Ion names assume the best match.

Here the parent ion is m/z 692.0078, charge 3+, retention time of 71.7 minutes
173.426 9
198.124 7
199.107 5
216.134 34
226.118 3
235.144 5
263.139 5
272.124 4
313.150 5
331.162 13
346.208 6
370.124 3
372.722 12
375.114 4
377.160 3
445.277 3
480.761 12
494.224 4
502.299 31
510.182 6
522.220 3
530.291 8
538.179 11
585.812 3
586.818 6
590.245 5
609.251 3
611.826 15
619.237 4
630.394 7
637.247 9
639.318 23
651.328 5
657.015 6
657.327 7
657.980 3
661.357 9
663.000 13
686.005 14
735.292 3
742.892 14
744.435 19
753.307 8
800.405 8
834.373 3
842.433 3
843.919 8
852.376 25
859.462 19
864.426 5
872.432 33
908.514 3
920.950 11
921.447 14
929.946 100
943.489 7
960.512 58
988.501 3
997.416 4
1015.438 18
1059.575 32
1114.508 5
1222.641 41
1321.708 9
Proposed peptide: none found

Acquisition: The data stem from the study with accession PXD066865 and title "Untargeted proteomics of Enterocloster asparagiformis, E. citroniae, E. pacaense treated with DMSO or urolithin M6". Conditions of this sample: material: cell lysate; treatment: vehicle (DMSO); time: 4 h. Proteolytic enzyme: trypsin. Acquisition was done on Orbitrap Fusion.